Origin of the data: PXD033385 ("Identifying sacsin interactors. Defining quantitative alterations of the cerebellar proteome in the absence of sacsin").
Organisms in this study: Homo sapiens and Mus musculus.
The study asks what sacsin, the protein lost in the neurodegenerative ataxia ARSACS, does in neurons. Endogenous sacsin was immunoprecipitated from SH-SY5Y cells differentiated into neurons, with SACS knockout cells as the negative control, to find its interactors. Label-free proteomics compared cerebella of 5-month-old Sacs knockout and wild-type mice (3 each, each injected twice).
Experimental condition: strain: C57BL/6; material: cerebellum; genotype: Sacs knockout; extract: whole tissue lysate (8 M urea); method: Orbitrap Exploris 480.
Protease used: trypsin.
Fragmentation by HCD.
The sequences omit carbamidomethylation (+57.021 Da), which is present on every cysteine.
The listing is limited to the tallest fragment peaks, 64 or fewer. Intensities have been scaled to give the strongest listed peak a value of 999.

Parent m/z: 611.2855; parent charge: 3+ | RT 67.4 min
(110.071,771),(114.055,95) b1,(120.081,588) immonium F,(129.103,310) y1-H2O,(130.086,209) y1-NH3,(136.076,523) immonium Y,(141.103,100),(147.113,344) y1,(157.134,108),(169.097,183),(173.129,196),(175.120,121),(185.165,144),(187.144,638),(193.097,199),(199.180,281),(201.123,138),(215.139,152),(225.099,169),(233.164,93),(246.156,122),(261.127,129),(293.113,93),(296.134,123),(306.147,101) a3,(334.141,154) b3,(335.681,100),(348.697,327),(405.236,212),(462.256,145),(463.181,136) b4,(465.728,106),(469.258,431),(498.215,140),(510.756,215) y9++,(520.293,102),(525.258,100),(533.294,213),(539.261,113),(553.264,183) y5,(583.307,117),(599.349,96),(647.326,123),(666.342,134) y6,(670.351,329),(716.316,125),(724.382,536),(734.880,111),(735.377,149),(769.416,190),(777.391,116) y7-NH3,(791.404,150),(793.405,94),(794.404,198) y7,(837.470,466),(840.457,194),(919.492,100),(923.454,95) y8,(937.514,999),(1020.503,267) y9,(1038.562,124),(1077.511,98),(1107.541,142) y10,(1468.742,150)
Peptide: [Acetyl]-AGYEYVSPEQLSGFDK
Confidence: 99%
Intensity explained: 28%
Bonds covered: 10 of 15
Protein: Ethanolaminephosphotransferase 1 (Selenoi, Q80TA1)
Location: 2-17
Protein's organism: Mus musculus
Stretches of unproven order: G2-Y3, Y5-V6, S12-D15
Further peaks fit a co-eluting peptide: LLSHCLLVTLASHHPADFTPAVHASLDK (5+, m/z 610.92): y4 462.256 | y5 533.294 | y6 670.351 | b6 724.382 | b7 837.470 | y8 840.457 | y9 937.514 | y10 1038.562 | y14 1468.742